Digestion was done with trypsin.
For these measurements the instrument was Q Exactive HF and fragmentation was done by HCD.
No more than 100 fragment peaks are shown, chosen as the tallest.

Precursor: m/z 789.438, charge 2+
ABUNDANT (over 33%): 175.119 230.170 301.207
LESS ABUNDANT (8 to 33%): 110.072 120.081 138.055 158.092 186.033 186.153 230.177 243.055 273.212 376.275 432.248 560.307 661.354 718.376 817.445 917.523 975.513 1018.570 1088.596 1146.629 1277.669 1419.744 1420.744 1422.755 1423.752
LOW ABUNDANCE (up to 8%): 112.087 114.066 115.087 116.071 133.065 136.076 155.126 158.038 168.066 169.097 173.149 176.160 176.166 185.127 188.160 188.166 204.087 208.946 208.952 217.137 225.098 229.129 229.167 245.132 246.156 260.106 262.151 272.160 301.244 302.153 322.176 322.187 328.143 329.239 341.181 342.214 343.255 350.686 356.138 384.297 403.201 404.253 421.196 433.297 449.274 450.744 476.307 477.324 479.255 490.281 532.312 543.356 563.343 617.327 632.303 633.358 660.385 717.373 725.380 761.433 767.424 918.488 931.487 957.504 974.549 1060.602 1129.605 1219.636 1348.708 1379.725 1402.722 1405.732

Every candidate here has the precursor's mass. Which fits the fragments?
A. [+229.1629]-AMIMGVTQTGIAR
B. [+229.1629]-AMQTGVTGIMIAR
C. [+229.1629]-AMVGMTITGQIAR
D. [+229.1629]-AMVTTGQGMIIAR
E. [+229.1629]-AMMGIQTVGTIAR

B, that is, [+229.1629]-AMQTGVTGIMIAR. Number of matched b and y ions: 7 for A, 19 for B, 7 for C, 10 for D and 7 for E.

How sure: 0.99
What each peak is: immonium R-NH3 = 112.087; y1-NH3 = 158.092; y1 = 175.119; y2-NH3 = 229.129; whole tag = 230.170; y2 = 246.156; int TGI = 272.160; a1 = 273.212; b1 = 301.207; int GIM = 302.153; y6-NH3++ = 322.187; y3-NH3 = 342.214; int TGIM = 403.201; a2 = 404.253; b2 = 432.248; y4 = 490.281; a3 = 532.312; b3 = 560.307; a4 = 633.358; y6 = 660.385; b4 = 661.354; b5 = 718.376; y7 = 761.433; b6 = 817.445; y9 = 917.523; b7 = 918.488; b8-H2O = 957.504; b8 = 975.513; y10 = 1018.570; a9 = 1060.602; b9 = 1088.596; y11-NH3 = 1129.605; y11 = 1146.629; b10 = 1219.636; y12 = 1277.669